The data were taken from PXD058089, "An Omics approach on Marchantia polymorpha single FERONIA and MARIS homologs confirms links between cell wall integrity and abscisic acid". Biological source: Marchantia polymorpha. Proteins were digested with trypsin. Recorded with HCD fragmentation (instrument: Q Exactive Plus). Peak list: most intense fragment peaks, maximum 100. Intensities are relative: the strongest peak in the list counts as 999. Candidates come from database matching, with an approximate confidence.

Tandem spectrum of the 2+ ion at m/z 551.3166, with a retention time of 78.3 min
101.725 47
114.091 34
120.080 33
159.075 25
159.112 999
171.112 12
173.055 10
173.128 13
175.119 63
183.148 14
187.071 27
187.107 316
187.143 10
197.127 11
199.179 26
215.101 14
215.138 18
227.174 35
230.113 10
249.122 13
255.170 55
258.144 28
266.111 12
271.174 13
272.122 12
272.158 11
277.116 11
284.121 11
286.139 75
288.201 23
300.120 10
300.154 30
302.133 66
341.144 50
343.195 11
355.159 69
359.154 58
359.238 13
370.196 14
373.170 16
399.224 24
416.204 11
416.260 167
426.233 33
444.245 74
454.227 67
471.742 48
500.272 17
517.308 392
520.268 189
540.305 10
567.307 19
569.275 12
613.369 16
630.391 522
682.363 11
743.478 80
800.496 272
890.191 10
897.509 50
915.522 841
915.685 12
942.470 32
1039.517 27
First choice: SVDGLLTGALR
Est. probability: 99%
Formula: C47H84N14O16
Calculated monoisotopic mass: 1100.6190 Da
Precursor mass error: -0.3 ppm
Share of listed intensity explained: 83%
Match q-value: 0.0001
Order not fixed by the main ion series: S1-V2
Annotated peaks: 159.112 a2; 915.522 y9; 630.391 y6; 517.308 y5; 187.107 b2; 800.496 y8; 416.260 y4; 743.478 y7; 286.139 int DGL; 454.227 b5-H2O; 302.133 b3; 175.119 y1; 359.154 b4; 341.144 b4-H2O; 897.509 y9-H2O; 227.174 int LL; 199.179 int LL-CO; 159.075 int TG; 399.224 int DGLL; 288.201 y2; 567.307 b6-H2O; 215.138 int LT; 613.369 y6-NH3; 215.101 int VD; 271.174 y2-NH3; 359.238 y3; 171.112 int GL; 272.122 int VDG; 272.158 int LTG; 197.127 int LT-H2O; 284.121 b3-H2O; 343.195 int LTGA; 173.055 int DG; 187.143 int LT-CO; 230.113 int TGA